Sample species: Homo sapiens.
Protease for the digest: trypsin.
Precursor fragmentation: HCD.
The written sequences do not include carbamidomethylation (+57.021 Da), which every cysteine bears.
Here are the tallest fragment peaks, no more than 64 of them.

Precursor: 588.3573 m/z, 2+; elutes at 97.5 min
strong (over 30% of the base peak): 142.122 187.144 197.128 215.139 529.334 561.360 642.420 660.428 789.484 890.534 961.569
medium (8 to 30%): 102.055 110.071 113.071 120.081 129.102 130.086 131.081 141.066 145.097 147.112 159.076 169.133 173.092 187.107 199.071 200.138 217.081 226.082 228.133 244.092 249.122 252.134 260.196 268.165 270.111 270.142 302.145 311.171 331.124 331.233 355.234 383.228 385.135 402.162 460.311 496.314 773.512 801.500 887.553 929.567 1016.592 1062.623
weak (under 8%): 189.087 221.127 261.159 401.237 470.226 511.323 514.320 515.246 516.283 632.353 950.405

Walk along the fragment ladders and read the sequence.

Taking the precursor at m/z 588.3573 with its charge of 2+, we get a neutral mass of 1174.700 Da.

Series: y; read from: C-terminus; start: water plus a proton (19.018):
y1 147.112: +128.094 = K
y2 260.196: +113.084 = L/I
y3 331.233: +71.037 = A
y5 529.334: +198.101 = a gap consistent with P + T
y6 642.420: +113.086 = L/I
y7 789.484: +147.064 = F
y8 890.534: +101.050 = T
y9 961.569: +71.035 = A
y10 1062.623: +101.054 = T
Final y -> MH+: 113.08 = L/I

So far the sequence reads LTATFL[gap 198.101]ALK, with masses in place of the unread parts. L stands for leucine or isoleucine, which have the same mass.

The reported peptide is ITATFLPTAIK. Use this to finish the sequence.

Gap 198.101 -> PT (198.100)
Calculated mass 1174.696 Da; observed 1174.700 Da.

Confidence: 0.99
Explained peaks:
- y1, 147.112
- y2, 260.196
- y3, 331.233
- y5, 529.334
- y6, 642.420
- y7, 789.484
- y8, 890.534
- y9, 961.569
- y10, 1062.623
- b2, 215.139
- y1-H2O, 129.102
- y1-NH3, 130.086
- y5-H2O, 511.323
- b2-H2O, 197.128
- b3-H2O, 268.165
- b5-H2O, 516.283
- a2, 187.144
- internal-TA-CO, 145.097
- internal-TA, 173.092
- internal-TF-CO, 221.127
- internal-TF, 249.122
- internal-PTA-H2O, 252.134
- internal-FL, 261.159
- internal-PTA, 270.142
- internal-LPTA, 383.228
- imm F, 120.081
Likely co-fragmented peptide: ASENIVTSILK, charge 2, m/z 587.84; its peaks: b2 159.076, b4 402.162, y4 460.311, b5 515.246, y5 561.360, y6 660.428, y7 773.512, y8 887.553, y9 1016.592